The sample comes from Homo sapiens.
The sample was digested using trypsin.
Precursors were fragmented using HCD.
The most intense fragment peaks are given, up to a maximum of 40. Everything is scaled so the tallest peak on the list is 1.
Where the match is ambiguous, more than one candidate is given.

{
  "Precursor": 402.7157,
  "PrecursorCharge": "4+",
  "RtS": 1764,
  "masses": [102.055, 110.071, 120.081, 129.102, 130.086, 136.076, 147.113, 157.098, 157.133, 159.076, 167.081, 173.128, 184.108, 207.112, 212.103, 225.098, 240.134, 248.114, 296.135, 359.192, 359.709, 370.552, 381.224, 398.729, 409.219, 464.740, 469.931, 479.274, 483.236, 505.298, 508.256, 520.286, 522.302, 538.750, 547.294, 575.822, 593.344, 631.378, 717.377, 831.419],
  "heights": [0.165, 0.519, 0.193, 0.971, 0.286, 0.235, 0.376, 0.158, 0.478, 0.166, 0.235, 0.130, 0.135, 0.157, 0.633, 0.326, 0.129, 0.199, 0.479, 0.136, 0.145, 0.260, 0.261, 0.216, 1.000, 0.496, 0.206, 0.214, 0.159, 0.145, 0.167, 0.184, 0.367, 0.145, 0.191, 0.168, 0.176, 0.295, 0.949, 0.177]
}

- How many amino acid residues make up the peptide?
  Residues: 15.

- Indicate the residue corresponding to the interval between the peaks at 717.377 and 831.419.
  Difference 114.042, in line with asparagine (N) (residue mass 114.043).

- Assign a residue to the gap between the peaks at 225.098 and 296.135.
  The match is alanine (A): gap 71.037, residue mass 71.037.

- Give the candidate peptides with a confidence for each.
  HSAILASPNPDEKTK
Confidence: very high, 99%

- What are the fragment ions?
  imm E = 102.06, imm H = 110.07, y1-H2O = 129.10, y1-NH3 = 130.09, y1 = 147.11, int. SA = 159.08, int. PN-CO = 184.11, int. PN = 212.10, b2 = 225.10, b3 = 296.14, y6^2 = 359.19, a4 = 381.22, b4 = 409.22, y8^2 = 464.74, y4 = 505.30, y9^2 = 508.26, b5 = 522.30, b6 = 593.34, y6 = 717.38, y7 = 831.42

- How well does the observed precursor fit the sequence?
  The theoretical m/z is 402.7151, which gives an error of +1.4 ppm.

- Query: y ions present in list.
  y1, y4, y6, y7, y8 and y9.

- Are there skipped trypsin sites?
  The chain stayed uncut after K13, which makes 1.

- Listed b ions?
  b2, b3, b4, b5 and b6.